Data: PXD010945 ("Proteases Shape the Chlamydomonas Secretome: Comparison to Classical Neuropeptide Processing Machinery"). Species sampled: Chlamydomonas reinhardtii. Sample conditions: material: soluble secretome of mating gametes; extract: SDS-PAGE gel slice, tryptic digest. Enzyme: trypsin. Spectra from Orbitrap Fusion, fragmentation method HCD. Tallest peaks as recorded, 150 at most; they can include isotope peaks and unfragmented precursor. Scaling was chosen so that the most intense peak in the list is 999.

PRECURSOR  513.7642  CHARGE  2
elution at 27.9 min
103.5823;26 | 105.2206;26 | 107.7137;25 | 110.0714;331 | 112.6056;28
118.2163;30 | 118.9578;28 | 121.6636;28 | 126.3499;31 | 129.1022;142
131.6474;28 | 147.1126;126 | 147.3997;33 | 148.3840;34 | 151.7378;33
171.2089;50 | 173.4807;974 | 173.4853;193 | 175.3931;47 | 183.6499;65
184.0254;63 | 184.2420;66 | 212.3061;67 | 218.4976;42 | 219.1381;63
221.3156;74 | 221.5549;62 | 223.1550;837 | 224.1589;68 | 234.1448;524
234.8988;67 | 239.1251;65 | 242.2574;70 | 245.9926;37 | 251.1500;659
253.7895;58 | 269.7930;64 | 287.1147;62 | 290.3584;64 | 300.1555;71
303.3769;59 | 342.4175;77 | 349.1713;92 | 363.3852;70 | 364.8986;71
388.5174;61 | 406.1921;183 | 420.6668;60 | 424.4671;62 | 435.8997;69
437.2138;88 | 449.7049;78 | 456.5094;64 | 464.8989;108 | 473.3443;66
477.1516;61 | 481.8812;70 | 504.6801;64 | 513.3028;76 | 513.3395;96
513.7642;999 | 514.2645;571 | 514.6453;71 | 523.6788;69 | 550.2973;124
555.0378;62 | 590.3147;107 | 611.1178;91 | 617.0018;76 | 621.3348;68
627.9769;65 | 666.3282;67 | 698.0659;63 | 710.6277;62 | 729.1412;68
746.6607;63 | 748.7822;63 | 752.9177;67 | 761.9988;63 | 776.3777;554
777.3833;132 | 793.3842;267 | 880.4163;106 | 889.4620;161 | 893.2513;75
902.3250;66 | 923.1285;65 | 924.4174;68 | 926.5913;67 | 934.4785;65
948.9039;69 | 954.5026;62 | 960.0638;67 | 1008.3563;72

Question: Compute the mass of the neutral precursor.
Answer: Using (m/z − 1.00728) × 2, the mass is 1025.514 Da.

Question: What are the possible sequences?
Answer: HIADLAGN(deam)SK
Assignment confidence: confident

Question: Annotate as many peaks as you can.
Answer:
110.0714: H immonium
129.1022: y1-H2O
147.1126: y1
223.1550: a2
224.1589: a2 13C
234.1448: y2
251.1500: b2
300.1555: internal-IAD
349.1713: y3
406.1921: y4
437.2138: b4
513.7642: precursor++
514.2645: precursor++ 13C
550.2973: b5
590.3147: y6
621.3348: b6
776.3777: y8
777.3833: y8 13C
793.3842: b8
880.4163: b9
889.4620: y9

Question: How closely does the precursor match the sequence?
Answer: Error in ppm: -0.3 (calculated m/z 513.7644).